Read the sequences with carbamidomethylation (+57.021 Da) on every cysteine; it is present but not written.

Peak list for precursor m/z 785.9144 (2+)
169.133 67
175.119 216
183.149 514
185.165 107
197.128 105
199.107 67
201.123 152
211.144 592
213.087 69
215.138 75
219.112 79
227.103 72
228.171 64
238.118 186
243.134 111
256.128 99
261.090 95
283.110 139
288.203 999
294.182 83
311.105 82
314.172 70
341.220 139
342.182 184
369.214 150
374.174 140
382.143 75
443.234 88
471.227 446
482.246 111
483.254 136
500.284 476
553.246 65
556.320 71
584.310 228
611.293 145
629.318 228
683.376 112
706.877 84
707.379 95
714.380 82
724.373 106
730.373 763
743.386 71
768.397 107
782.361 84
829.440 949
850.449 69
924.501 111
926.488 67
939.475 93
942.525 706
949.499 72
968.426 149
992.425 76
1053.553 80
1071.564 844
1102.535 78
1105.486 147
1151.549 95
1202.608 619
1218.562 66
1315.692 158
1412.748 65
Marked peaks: 175.12: y1 +R; 288.20: y2 +I; 500.28: y4 +PD; 629.32: y5 +E; 730.37: y6 +T; 829.44: y7 +V; 942.53: y8 +I; 1071.56: y9 +E; 1202.61: y10 +M; 1315.69: y11 +L; 1412.75: y12 +P; 706.88: y12(2+); 256.13: b3 +GTP; 369.21: b4 +L; 483.25: y4-NH3; 1053.55: y9-H2O; 238.12: b3-H2O; 482.25: b5-H2O; 611.29: b6-H2O; 724.37: b7-H2O; 341.22: a4; 183.15: int PL-CO; 199.11: int TP; 201.12: int VT; 211.14: int PL; 213.09: int PD; 215.14: int EI-CO; 227.10: int EP; 243.13: int EI; 261.09: int ME; 342.18: int PLM; 374.17: int LME; 443.23: int TPLM; 471.23: int PLME; 584.31: int PLMEI; 683.38: int PLMEIV; 707.38: y12(2+) isotope
Best candidate: GTPLMEIVTEPDIR (0.99)
PTMs: none | Calculated mass: 1569.8072 Da | Mass error: +4.5 ppm | Protein: Aspartyl/glutamyl-tRNA(Asn/Gln) amidotransferase subunit B (gatB, O66766) | Residues: 148-161 | Measured neutral mass: 1569.814 Da | Termini: one end was not made by the enzyme

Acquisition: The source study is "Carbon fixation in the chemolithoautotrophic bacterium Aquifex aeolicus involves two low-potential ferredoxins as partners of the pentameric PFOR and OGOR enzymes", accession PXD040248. The sample originates from Aquifex aeolicus. Protease for the digest: trypsin. Tandem mass spectra were obtained on Q Exactive by means of HCD fragmentation.